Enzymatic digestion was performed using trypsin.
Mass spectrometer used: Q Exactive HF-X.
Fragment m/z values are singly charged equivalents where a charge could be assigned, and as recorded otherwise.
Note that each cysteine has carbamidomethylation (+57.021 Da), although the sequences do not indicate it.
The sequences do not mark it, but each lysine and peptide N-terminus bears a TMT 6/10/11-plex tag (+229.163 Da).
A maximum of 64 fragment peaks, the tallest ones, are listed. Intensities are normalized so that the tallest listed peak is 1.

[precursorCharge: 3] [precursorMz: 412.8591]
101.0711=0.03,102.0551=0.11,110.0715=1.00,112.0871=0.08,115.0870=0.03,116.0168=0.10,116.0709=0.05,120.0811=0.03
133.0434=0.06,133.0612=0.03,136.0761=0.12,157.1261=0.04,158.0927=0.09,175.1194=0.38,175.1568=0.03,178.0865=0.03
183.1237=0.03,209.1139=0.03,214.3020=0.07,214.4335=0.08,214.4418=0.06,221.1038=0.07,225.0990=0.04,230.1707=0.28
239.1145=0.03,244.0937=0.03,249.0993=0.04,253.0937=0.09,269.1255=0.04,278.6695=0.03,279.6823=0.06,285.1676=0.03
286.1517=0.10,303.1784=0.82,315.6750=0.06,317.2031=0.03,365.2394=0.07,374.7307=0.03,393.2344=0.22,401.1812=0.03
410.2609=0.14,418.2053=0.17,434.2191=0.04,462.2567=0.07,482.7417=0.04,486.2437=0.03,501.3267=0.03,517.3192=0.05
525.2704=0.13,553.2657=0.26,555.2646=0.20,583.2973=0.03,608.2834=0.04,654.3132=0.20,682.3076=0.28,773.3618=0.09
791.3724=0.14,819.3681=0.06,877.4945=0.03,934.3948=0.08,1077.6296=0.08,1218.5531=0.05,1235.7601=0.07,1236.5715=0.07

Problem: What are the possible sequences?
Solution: YCEHDQR
Posterior probability: 99%

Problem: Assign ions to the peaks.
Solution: 110.0715 -> Imm-H; 303.1784 -> y2; 175.1194 -> y1; 230.1707 -> whole tag; 682.3076 -> b3; 553.2657 -> b2; 393.2344 -> b1; 555.2646 -> y4; 654.3132 -> a3; 418.2053 -> y3; 791.3724 -> a4; 525.2704 -> a2; 136.0761 -> Imm-Y; 102.0551 -> Imm-E; 286.1517 -> y2-NH3; 158.0927 -> y1-NH3; 253.0937 -> internal HD; 112.0871 -> Imm-R-NH3; 934.3948 -> b5; 1236.5715 -> parent; 365.2394 -> a1; 819.3681 -> b4; 133.0434 -> Imm-C(cam); 225.0990 -> internal HD-CO; 285.1676 -> y2-H2O; 101.0711 -> Imm-Q; 244.0937 -> internal DQ; 401.1812 -> y3-NH3

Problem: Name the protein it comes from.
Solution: Cryptic family protein 1B (CFC1B, P0CG36), residues 113 to 119; number of other genes with the same peptide: 1.

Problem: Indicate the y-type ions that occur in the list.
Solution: y1, y2, y3 and y4.

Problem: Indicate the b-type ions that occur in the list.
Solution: b1, b2, b3, b4 and b5.